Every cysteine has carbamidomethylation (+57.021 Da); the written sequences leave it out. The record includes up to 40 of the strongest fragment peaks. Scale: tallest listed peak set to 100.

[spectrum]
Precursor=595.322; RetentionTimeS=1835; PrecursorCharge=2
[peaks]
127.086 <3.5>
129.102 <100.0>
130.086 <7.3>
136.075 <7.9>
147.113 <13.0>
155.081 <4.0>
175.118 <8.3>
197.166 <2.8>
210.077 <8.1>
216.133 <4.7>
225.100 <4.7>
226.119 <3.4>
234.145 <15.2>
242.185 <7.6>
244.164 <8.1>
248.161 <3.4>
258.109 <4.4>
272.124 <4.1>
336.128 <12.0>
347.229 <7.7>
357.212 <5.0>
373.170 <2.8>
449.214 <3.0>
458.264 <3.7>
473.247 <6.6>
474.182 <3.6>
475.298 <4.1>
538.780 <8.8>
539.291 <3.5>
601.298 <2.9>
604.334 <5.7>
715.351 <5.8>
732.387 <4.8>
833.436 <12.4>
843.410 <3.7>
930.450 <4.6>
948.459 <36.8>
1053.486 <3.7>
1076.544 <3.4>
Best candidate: LKDTQEQLSK
Confidence: secure
Mods: none
Elemental formula: C50H88N14O19
Monoisotopic mass: 1188.6350 Da
Matched intensity: 73%
Backbone bonds with an ion: 9 of 9
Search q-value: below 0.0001
Protein: Rho-associated protein kinase 2 (Rock2, Q62868)
Organism: Rattus norvegicus
Observed mass: 1188.629 Da
Residues whose order the peaks leave open: none
Fragment assignments:
- 129.10: y1-H2O
- 130.09: y1-NH3
- 147.11: y1
- 216.13: y2-H2O
- 234.15: y2
- 242.19: b2
- 258.11: internal QE
- 347.23: y3
- 357.21: b3
- 458.26: b4
- 474.18: internal DTQE
- 538.78: y9^2+
- 604.33: y5
- 715.35: b6
- 732.39: y6
- 833.44: y7
- 843.41: b7
- 930.45: y8-H2O
- 948.46: y8
- 1076.54: y9

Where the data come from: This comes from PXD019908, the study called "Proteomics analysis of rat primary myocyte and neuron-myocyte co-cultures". The sample material stems from Rattus norvegicus. The study asks how sympathetic neurons affect cardiomyocyte network dynamics and conduction, using neonatal rat cardiomyocyte monocultures and sympathetic stellate neuron–cardiomyocyte co-cultures. Label-free proteomics compared co-cultures with myocyte monocultures. Only the co-culture runs are in this set. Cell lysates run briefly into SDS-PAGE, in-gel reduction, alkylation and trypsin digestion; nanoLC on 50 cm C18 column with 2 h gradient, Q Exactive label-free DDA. The enzyme used for digestion was trypsin. Spectra were acquired on Q Exactive.